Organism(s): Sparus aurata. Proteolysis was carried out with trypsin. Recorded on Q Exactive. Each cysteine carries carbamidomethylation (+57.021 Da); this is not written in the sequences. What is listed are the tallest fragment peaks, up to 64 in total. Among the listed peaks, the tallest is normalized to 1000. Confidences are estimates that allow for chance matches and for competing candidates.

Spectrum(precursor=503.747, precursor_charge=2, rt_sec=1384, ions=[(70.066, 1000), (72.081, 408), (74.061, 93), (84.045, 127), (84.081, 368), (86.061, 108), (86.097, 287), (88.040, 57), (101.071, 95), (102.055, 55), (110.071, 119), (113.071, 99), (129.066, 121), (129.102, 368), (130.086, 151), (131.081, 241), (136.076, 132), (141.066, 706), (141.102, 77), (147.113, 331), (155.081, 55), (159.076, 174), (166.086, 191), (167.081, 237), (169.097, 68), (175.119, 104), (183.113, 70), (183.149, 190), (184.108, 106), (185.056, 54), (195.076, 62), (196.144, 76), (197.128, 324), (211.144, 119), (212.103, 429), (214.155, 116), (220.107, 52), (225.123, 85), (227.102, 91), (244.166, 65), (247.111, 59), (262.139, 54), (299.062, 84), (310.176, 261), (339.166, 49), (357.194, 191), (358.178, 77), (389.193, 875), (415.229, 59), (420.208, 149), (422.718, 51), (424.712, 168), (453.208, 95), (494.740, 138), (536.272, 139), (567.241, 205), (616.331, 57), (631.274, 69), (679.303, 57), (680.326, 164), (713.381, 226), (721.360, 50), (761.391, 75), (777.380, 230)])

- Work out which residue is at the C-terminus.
  Lysine (K)

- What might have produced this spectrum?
  GTAPLM[Oxidation]GTDK
Estimated probability: 99%

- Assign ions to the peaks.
  m/z 70.066: immonium P
m/z 74.061: immonium T
m/z 84.081: immonium K-NH3
m/z 86.097: immonium L/I
m/z 88.040: immonium D
m/z 129.102: y1-H2O
m/z 130.086: y1-NH3
m/z 131.081: a2
m/z 141.066: b2-H2O
m/z 141.102: int AP-CO
m/z 147.113: y1
m/z 159.076: b2
m/z 169.097: int AP
m/z 183.149: int PL-CO
m/z 211.144: int PL
m/z 212.103: b3-H2O
m/z 262.139: y2
m/z 357.194: y7-CH4SO(2+)
m/z 358.178: int PLM[Oxidation]
m/z 389.193: y7(2+)
m/z 420.208: y4
m/z 424.712: y8(2+)
m/z 494.740: prec-H2O(2+)
m/z 567.241: y5
m/z 616.331: y6-CH4SO
m/z 631.274: int PLM[Oxidation]GTD
m/z 680.326: y6
m/z 713.381: y7-CH4SO
m/z 777.380: y7

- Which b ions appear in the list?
  b2.

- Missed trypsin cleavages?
  Missed sites: 0.

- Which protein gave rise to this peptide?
  Fructose-bisphosphate aldolase B (aldob, P53447), residues 112 to 121.

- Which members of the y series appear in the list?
  y1, y2, y4, y5, y6, y7 and y8.